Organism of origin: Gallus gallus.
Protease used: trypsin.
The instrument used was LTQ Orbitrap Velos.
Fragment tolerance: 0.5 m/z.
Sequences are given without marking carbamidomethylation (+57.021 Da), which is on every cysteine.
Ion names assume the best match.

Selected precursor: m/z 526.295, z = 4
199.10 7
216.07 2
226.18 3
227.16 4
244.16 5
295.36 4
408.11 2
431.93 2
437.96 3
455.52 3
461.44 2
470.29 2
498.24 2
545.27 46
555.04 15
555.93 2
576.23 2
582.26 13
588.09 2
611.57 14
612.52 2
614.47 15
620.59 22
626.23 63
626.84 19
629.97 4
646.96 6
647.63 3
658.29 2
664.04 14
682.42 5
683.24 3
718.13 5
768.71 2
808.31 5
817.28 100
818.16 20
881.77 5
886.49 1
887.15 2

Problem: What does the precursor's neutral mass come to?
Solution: 2101.151 Da = 4 × (m/z − 1.00728).

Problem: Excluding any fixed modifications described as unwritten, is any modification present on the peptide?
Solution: No, none.

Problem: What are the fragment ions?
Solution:
* 295.36 = y5(2+)
* 437.96 = y8(2+) +GLD
* 555.04 = y10(2+) +AY
* 611.57 = y11(2+) +I
* 408.11 = y11(3+)
* 646.96 = y12(2+) +A
* 682.42 = y13(2+) +A
* 718.13 = y14(2+) +A
* 768.71 = y15(2+) +T
* 545.27 = y16(3+) +P
* 588.09 = y17(3+) +E
* 626.23 = y18(3+) +N
* 664.04 = y19(3+) +I
* 227.16 = b2 +II
* 470.29 = b4 +NE
* 199.10 = a2
* 817.28 = y7 or y16(2+)

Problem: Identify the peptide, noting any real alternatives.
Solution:
- IINEPTAAAIAYGLDKKGTR (prob. 99%)

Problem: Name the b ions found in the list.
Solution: b2 and b4.

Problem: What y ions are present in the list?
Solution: y5, y8, y10, y11, y12, y13, y14, y15, y16, y17, y18 and y19.

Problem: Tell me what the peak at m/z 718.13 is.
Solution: At m/z 718.13: y14(2+), corresponding to the last 14 residues (AAAIAYGLDKKGTR), charge 2+.